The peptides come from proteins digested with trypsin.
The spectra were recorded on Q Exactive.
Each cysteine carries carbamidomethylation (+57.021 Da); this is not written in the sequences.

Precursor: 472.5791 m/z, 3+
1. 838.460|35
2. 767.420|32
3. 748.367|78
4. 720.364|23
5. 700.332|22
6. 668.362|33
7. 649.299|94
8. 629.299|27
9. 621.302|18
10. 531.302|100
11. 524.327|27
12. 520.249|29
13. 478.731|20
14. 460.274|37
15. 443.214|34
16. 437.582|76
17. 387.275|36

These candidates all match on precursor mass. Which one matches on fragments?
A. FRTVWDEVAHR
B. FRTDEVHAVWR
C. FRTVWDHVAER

(B)

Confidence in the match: secure, 99%
Explained peaks:
mz,ion
531.302,y4
649.299,b5
748.367,b6
460.274,y3
443.214,b7++
668.362,y5
767.420,y6
520.249,b4
720.364,a6
478.731,b8++
621.302,b10++